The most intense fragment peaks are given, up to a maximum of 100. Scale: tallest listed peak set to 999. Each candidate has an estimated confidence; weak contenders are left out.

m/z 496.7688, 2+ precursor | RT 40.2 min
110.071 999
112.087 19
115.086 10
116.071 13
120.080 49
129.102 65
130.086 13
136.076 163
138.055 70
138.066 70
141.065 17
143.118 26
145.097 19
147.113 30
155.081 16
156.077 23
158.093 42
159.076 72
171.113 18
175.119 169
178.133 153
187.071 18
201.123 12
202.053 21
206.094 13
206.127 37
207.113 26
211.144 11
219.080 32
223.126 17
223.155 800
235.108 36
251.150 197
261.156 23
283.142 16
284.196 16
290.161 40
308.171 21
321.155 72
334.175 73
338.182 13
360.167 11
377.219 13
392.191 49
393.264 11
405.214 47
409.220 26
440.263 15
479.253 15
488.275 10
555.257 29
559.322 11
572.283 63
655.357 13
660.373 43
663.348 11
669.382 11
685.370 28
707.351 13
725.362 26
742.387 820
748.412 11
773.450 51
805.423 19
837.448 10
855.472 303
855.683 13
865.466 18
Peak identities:
y1	175.119
y2	338.182
y3	409.220
y4	572.283
y5	685.370
y6	742.387
y7	855.472
b2	251.150
b3	308.171
b6	655.357
y1-NH3	158.093
y2-NH3	321.155
y3-NH3	392.191
y4-NH3	555.257
y6-NH3	725.362
b3-H2O	290.161
a2	223.155
IG-CO internal	143.118
IG internal	171.113
YA-CO internal	207.113
YA internal	235.108
IGI internal	284.196
GIY internal	334.175
GIYA internal	405.214
H immonium	110.071
R-NH3 immonium	112.087
Y immonium	136.076
Candidate: HIGIYAYR
Chance of being right: 0.99
Elemental formula: C47H69N13O11
Calculated monoisotopic mass: 991.5240 Da
Error: -0.9 ppm
Backbone bonds with an ion: 7 of 7
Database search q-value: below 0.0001
Protein: 3-deoxy-manno-octulosonate cytidylyltransferase (kdsB, Q1LR07)
Residues: 194-201
Protein's organism: Cupriavidus metallidurans
Precursor neutral mass: 991.523 Da
Order taken from the database: none

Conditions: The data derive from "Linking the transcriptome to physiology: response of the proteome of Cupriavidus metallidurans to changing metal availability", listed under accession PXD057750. The sample derives from Cupriavidus metallidurans CH34. The sample was digested using trypsin. MS2 spectra: HCD, acquired on Orbitrap Exploris 480.